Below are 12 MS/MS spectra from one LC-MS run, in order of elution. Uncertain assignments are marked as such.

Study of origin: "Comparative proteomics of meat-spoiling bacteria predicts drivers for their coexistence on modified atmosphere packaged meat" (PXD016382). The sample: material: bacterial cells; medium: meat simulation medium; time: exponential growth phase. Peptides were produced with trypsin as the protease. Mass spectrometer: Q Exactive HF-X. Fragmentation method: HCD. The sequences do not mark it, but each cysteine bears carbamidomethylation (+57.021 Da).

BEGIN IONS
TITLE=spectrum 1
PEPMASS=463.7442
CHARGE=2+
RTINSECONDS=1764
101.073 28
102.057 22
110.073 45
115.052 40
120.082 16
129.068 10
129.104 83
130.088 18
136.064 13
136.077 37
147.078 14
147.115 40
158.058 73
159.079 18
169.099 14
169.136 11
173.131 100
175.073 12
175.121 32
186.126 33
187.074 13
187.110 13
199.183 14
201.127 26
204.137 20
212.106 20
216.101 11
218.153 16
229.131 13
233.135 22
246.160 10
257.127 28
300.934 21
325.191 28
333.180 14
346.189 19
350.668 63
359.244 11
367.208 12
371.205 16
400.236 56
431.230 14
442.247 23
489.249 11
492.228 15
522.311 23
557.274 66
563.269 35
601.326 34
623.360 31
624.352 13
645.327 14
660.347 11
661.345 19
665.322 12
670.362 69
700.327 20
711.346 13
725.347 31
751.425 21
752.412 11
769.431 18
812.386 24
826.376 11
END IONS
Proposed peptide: SSQTYLAR at M+1
Confidence: 85%
Close rivals: something else 15%
Molecular formula: C39H64N12O14
Peak identities: [(175.121, "y1+"), (246.160, "y2+"), (359.244, "y3+"), (522.311, "y4+"), (623.360, "y5+"), (751.425, "y6+"), (175.073, "b2+"), (229.131, "y2-NH3+"), (367.208, "y6-H2O++"), (147.078, "a2+"), (101.073, "imm Q"), (136.077, "imm Y")]

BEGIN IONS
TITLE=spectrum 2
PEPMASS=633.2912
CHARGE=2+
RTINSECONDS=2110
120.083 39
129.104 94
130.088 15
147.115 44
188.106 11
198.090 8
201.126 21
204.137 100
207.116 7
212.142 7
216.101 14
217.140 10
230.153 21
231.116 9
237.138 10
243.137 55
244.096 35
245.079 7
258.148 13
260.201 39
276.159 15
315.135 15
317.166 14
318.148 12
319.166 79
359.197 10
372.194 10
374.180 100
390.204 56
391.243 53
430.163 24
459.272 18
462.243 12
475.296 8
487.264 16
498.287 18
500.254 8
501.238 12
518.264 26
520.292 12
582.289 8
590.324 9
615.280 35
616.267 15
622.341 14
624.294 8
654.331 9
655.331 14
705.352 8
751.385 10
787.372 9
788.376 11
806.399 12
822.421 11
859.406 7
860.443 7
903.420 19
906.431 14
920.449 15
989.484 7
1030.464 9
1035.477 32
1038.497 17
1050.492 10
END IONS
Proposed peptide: NTFN[-17.0265]TDDTNLK
Confidence: 65%
Close rivals: something else 35%
Peak identities: [(147.115, "y1+"), (260.201, "y2+"), (475.296, "y4+"), (590.324, "y5+"), (705.352, "y6+"), (806.399, "y7+"), (903.420, "y8+"), (1050.492, "y9+"), (216.101, "b2+"), (129.104, "y1-H2O+"), (130.088, "y1-NH3+"), (198.090, "b2-H2O+"), (188.106, "a2+"), (624.294, "prec-H2O++"), (120.083, "imm F")]

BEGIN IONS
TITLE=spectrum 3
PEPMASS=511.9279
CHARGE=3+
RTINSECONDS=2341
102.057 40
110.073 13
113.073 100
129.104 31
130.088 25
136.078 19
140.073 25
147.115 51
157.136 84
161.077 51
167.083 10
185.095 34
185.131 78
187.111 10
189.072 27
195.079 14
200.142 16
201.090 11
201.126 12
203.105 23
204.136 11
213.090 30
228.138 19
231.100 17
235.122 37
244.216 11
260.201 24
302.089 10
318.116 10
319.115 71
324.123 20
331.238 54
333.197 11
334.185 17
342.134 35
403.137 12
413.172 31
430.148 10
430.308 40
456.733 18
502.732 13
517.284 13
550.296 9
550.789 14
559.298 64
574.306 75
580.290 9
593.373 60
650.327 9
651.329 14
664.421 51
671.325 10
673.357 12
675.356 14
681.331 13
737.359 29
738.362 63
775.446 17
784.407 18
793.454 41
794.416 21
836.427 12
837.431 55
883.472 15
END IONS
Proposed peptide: GMEVPHVLTN[+0.9840]GNHK
Confidence: 60%
Close rivals: GMEVPHVLTNGN[+0.9840]HK 15%; something else 25%
Peak identities, assuming the first: [(147.115, "y1+"), (671.325, "y6+"), (784.407, "y7+"), (883.472, "y8+"), (559.298, "y10++"), (673.357, "y12++"), (189.072, "b2+"), (318.116, "b3+"), (129.104, "y1-H2O+"), (130.088, "y1-NH3+"), (550.296, "y10-H2O++"), (550.789, "y10-NH3++"), (161.077, "a2+"), (102.057, "imm E"), (110.073, "imm H")]

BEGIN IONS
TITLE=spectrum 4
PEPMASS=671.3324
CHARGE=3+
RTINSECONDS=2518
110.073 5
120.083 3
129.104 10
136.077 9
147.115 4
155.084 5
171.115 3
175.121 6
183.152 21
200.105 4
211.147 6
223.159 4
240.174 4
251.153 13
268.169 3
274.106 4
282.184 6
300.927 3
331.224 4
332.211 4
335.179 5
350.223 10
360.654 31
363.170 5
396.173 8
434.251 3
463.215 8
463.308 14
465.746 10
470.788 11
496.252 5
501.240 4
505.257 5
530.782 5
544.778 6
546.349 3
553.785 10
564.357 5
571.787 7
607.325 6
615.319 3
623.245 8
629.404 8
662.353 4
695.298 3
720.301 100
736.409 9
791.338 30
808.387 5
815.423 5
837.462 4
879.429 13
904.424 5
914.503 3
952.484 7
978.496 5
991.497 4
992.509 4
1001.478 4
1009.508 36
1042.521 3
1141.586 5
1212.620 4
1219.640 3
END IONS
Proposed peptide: HLVITGDTDGPIAPCGACR at M+2
Confidence: 99%
Molecular formula: C83H136N26O28S2
Peak identities: [(175.121, "y1+"), (463.215, "y4+"), (623.245, "y5+"), (720.301, "y6+"), (360.654, "y6++"), (791.338, "y7+"), (396.173, "y7++"), (904.424, "y8+"), (1001.478, "y9+"), (501.240, "y9++"), (251.153, "b2+"), (350.223, "b3+"), (463.308, "b4+"), (564.357, "b5+"), (736.409, "b7+"), (837.462, "b8+"), (952.484, "b9+"), (1009.508, "b10+"), (505.257, "b10++"), (553.785, "b11++"), (1219.640, "b12+"), (332.211, "b3-H2O+"), (546.349, "b5-H2O+"), (991.497, "b10-H2O+"), (496.252, "b10-H2O++"), (544.778, "b11-H2O++"), (223.159, "a2+"), (155.084, "int(GP)"), (183.152, "int(PI-CO)"), (211.147, "int(PI)"), (268.169, "int(GPI)"), (274.106, "int(TGD)"), (282.184, "int(PIA)"), (110.073, "imm H"), (992.509, "b10-H2O+ 13C")]

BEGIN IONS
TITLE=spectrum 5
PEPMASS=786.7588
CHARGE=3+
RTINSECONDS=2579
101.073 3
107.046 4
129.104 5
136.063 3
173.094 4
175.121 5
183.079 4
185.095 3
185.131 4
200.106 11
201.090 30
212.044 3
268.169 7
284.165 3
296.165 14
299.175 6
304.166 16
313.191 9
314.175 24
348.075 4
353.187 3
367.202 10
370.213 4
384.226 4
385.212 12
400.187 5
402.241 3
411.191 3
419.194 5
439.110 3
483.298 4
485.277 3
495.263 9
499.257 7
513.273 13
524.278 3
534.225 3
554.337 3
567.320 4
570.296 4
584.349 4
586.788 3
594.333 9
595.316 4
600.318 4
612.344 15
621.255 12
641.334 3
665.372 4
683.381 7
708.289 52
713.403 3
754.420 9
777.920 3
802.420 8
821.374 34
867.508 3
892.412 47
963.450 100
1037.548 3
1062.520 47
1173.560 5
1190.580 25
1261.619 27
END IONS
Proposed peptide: SPVSQNKVESGAEKLPWTVGDK at M+2
Confidence: 40%
Close rivals: something else 60%
Peak identities: [(353.187, "y6++"), (802.420, "y7+"), (185.095, "b2+"), (284.165, "b3+"), (499.257, "b5+"), (777.920, "b15++"), (129.104, "y1-H2O+"), (101.073, "imm Q")]

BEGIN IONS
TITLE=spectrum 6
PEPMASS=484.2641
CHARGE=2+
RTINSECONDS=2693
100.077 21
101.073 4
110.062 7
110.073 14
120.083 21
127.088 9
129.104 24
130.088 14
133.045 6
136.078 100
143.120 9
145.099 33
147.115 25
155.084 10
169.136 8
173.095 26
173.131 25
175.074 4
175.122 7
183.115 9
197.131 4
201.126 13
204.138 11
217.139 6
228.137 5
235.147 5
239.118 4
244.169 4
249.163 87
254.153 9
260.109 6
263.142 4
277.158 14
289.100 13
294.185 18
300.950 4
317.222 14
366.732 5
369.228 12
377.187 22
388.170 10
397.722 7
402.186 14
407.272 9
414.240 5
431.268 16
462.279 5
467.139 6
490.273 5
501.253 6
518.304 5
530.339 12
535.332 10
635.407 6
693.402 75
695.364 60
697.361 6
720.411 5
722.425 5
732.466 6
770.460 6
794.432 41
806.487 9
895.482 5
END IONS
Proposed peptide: ATVCQLFK at M+1
Confidence: 99%
Molecular formula: C43H71N11O12S
Peak identities: [(147.115, "y1+"), (294.185, "y2+"), (407.272, "y3+"), (535.332, "y4+"), (695.364, "y5+"), (794.432, "y6+"), (397.722, "y6++"), (895.482, "y7+"), (173.095, "b2+"), (129.104, "y1-H2O+"), (130.088, "y1-NH3+"), (277.158, "y2-NH3+"), (518.304, "y4-NH3+"), (155.084, "b2-H2O+"), (254.153, "b3-H2O+"), (145.099, "a2+"), (244.169, "a3+"), (388.170, "int(VCQ)"), (402.186, "int(CQL)"), (501.253, "int(VCQL)"), (101.073, "imm Q"), (120.083, "imm F"), (133.045, "imm C(cam)")]

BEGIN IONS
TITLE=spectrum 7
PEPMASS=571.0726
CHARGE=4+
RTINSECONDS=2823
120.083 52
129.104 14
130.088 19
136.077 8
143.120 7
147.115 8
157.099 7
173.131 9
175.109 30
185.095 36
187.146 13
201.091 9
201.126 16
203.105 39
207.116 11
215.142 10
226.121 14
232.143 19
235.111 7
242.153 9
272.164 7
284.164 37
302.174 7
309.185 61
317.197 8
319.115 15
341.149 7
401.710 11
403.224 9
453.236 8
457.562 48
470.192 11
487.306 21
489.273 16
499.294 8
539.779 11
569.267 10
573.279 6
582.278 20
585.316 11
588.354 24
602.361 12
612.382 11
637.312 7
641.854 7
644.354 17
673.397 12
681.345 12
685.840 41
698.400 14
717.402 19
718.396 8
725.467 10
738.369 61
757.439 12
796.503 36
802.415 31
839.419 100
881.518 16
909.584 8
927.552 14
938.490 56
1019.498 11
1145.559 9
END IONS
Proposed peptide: LALKIDAALPQDEVPEKTDGR at M+2
Confidence: 90%
Molecular formula: C99H167N27O34
Peak identities: [(232.143, "y2+"), (802.415, "y7+"), (401.710, "y7++"), (1145.559, "y10+"), (573.279, "y10++"), (637.312, "y11++"), (685.840, "y12++"), (457.562, "y12+++"), (725.467, "b7+"), (796.503, "b8+"), (909.584, "b9+")]

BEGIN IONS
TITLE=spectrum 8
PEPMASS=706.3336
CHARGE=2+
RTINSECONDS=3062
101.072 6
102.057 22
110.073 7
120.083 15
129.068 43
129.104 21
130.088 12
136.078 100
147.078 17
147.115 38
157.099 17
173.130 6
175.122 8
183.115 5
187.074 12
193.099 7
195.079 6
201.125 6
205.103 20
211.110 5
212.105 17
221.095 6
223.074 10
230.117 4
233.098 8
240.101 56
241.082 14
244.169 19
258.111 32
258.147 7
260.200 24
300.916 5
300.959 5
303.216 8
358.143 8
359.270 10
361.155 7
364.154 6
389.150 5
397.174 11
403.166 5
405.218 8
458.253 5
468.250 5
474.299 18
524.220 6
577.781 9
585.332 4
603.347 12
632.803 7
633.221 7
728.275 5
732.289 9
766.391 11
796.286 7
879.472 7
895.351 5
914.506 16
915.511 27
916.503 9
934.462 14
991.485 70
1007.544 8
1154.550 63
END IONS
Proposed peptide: EQYGD[-18.0106]SFEDVLK
Confidence: 55%
Close rivals: EQYGDS[-18.0106]FEDVLK 30%; something else 15%
Peak identities, assuming the first: [(147.115, "y1+"), (260.200, "y2+"), (359.270, "y3+"), (474.299, "y4+"), (603.347, "y5+"), (934.462, "y8+"), (991.485, "y9+"), (1154.550, "y10+"), (577.781, "y10++"), (258.111, "b2+"), (129.104, "y1-H2O+"), (130.088, "y1-NH3+"), (585.332, "y5-H2O+"), (632.803, "y11-H2O++"), (240.101, "b2-H2O+"), (241.082, "b2-NH3+"), (403.166, "b3-H2O+"), (102.057, "a1+"), (230.117, "a2+"), (193.099, "int(YG-CO)"), (221.095, "int(YG)"), (364.154, "int(SFE)"), (389.150, "int(GD[-18.0106]SF)"), (101.072, "imm Q"), (120.083, "imm F"), (136.078, "imm Y")]

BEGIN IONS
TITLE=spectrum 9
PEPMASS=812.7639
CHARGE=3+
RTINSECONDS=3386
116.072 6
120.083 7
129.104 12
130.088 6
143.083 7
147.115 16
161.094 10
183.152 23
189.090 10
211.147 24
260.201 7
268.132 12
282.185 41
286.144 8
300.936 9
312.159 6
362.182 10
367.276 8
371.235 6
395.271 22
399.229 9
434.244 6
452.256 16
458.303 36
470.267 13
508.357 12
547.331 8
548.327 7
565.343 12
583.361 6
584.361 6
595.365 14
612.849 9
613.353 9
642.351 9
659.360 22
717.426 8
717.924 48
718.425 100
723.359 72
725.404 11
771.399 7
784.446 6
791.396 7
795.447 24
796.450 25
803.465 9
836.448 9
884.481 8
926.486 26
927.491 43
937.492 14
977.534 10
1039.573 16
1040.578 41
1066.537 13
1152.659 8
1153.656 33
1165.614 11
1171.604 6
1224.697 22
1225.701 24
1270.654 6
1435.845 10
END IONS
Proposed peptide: AKDDVIEIEGTVVETLPNAM[+15.9949]FK at M+1
Confidence: 90%
Molecular formula: C107H175N25O37S
Peak identities: [(147.115, "y1+"), (723.359, "y6+"), (362.182, "y6++"), (836.448, "y7+"), (937.492, "y8+"), (1066.537, "y9+"), (1165.614, "y10+"), (642.351, "b6+"), (771.399, "b7+"), (884.481, "b8+"), (1171.604, "b11+"), (1270.654, "b12+"), (129.104, "y1-H2O+"), (130.088, "y1-NH3+"), (659.360, "y6-CH4SO+"), (120.083, "imm F")]

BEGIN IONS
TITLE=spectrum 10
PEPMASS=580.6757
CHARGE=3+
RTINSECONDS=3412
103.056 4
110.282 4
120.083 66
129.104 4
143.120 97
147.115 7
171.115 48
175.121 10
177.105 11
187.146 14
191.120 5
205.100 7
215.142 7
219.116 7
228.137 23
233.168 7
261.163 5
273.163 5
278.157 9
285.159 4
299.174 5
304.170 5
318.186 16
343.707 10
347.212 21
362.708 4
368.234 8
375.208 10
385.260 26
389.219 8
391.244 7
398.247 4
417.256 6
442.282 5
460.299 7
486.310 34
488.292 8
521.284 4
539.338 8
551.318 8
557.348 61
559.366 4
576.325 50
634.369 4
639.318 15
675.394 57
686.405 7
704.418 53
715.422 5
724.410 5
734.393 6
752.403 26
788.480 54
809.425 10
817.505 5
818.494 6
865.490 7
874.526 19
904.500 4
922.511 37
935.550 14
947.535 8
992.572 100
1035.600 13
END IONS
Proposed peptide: ITGHTELIGLFATPIR at M+1
Confidence: 99%
Molecular formula: C80H131N21O22
Peak identities: [(175.121, "y1+"), (385.260, "y3+"), (486.310, "y4+"), (557.348, "y5+"), (704.418, "y6+"), (817.505, "y7+"), (874.526, "y8+"), (215.142, "b2+"), (639.318, "b6+"), (752.403, "b7+"), (865.490, "b8+"), (922.511, "b9+"), (1035.600, "b10+"), (368.234, "y3-NH3+"), (539.338, "y5-H2O+"), (686.405, "y6-H2O+"), (343.707, "y6-H2O++"), (734.393, "b7-H2O+"), (904.500, "b9-H2O+"), (187.146, "a2+"), (724.410, "a7+"), (318.186, "int(GLF)"), (120.083, "imm F")]

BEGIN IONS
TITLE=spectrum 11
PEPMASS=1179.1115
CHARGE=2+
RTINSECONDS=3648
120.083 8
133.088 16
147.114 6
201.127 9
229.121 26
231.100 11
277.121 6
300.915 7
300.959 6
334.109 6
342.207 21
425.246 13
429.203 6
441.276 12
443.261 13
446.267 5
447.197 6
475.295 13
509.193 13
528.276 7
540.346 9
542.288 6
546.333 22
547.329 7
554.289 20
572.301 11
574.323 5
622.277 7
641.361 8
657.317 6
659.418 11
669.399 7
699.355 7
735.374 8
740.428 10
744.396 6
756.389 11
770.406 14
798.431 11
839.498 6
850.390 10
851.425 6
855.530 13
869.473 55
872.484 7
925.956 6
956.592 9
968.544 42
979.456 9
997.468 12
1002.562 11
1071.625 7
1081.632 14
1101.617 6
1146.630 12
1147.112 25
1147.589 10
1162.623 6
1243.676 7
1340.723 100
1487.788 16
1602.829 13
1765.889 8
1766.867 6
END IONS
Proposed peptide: no confident match

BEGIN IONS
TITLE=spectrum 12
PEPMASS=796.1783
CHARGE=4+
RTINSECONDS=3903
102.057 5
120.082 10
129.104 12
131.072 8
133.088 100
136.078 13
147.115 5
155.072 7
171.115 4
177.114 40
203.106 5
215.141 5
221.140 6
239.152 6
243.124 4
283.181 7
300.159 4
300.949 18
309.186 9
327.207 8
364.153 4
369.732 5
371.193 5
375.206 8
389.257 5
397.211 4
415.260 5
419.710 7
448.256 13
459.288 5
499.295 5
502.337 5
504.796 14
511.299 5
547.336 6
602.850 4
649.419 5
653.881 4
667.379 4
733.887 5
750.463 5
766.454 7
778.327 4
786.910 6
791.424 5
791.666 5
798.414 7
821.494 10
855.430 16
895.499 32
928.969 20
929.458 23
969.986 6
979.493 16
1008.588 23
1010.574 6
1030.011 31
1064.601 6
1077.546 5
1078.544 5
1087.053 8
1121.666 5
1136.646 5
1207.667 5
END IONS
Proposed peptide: LGEAKPAVELLTTFDEEEADSLATFINKK at M+2
Confidence: 99%
Molecular formula: C142H227N33O49
Peak identities: [(147.115, "y1+"), (389.257, "y3+"), (502.337, "y4+"), (649.419, "y5+"), (750.463, "y6+"), (821.494, "y7+"), (1136.646, "y10+"), (1207.667, "y11+"), (855.430, "y15++"), (928.969, "y16++"), (979.493, "y17++"), (1030.011, "y18++"), (171.115, "b2+"), (300.159, "b3+"), (371.193, "b4+"), (499.295, "b5+"), (667.379, "b7+"), (766.454, "b8+"), (895.499, "b9+"), (448.256, "b9++"), (1008.588, "b10+"), (504.796, "b10++"), (1121.666, "b11+"), (129.104, "y1-H2O+"), (459.288, "y8-NH3++"), (1077.546, "y19-H2O++"), (602.850, "b12-H2O++"), (653.881, "b13-NH3++"), (791.424, "prec-NH3++++"), (364.153, "int(TFD)"), (375.206, "int(FIN)"), (397.211, "int(PAVE)"), (102.057, "imm E"), (120.082, "imm F")]